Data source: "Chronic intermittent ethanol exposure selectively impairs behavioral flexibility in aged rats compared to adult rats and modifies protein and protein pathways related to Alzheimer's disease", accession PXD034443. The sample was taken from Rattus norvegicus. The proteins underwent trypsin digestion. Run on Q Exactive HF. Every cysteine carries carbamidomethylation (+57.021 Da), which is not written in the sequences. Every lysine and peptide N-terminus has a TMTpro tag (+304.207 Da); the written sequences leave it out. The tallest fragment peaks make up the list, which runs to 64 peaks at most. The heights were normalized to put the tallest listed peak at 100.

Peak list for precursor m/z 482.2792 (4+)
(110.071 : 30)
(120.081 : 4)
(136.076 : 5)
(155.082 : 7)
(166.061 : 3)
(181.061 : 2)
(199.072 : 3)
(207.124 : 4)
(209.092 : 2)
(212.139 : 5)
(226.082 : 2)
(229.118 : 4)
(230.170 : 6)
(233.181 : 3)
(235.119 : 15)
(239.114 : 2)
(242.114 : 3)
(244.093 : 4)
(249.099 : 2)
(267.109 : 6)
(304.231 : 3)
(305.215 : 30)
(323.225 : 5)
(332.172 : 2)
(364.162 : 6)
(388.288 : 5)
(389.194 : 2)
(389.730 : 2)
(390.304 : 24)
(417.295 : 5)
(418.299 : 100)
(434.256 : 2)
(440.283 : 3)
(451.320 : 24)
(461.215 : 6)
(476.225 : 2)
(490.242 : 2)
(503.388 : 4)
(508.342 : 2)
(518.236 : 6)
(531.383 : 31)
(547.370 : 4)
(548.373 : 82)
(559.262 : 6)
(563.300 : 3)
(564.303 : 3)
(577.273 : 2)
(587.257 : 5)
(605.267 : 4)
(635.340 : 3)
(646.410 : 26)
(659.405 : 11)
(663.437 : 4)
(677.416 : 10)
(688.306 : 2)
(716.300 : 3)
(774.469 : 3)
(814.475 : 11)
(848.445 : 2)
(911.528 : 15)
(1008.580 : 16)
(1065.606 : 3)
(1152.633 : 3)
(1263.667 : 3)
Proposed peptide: LIDQSGPPHEPK
ID confidence: near certain, 99%
Molecular formula: C74[13C]14H142N18[15N]4O25 | Monoisotopic mass: 1925.0868 Da | Precursor error: +0.5 ppm | Share of listed intensity explained: 81% | Protein match: Double-stranded RNA-specific adenosine deaminase (Adar, P55266) | Residues: 692-703 | Observed mass: 1925.088 Da | Order not shown by the fragments: none
Fragment ions:
(110.071 : 30) = imm. H
(120.081 : 4) = unknown
(136.076 : 5) = unknown
(155.082 : 7) = int. GP
(166.061 : 3) = unknown
(181.061 : 2) = unknown
(199.072 : 3) = unknown
(207.124 : 4) = int. PH-CO
(209.092 : 2) = unknown
(212.139 : 5) = unknown
(226.082 : 2) = unknown
(229.118 : 4) = int. ID
(230.170 : 6) = unknown
(233.181 : 3) = unknown
(235.119 : 15) = int. PH
(239.114 : 2) = int. HE-CO
(242.114 : 3) = int. SGP
(244.093 : 4) = int. DQ
(249.099 : 2) = int. HE-H2O
(267.109 : 6) = int. HE
(304.231 : 3) = unknown
(305.215 : 30) = whole tag
(323.225 : 5) = unknown
(332.172 : 2) = int. PPH
(364.162 : 6) = int. PHE
(388.288 : 5) = unknown
(389.194 : 2) = int. GPPH
(389.730 : 2) = unknown
(390.304 : 24) = a1
(417.295 : 5) = unknown
(418.299 : 100) = b1
(434.256 : 2) = unknown
(440.283 : 3) = unknown
(451.320 : 24) = y1
(461.215 : 6) = int. PPHE
(476.225 : 2) = unknown
(490.242 : 2) = unknown
(503.388 : 4) = a2
(508.342 : 2) = unknown
(518.236 : 6) = unknown
(531.383 : 31) = b2
(547.370 : 4) = unknown
(548.373 : 82) = y2
(559.262 : 6) = unknown
(563.300 : 3) = unknown
(564.303 : 3) = unknown
(577.273 : 2) = unknown
(587.257 : 5) = unknown
(605.267 : 4) = unknown
(635.340 : 3) = unknown
(646.410 : 26) = b3
(659.405 : 11) = y3-H2O
(663.437 : 4) = unknown
(677.416 : 10) = y3
(688.306 : 2) = unknown
(716.300 : 3) = unknown
(774.469 : 3) = b4
(814.475 : 11) = y4
(848.445 : 2) = unknown
(911.528 : 15) = y5
(1008.580 : 16) = y6
(1065.606 : 3) = y7
(1152.633 : 3) = y8
(1263.667 : 3) = y9-NH3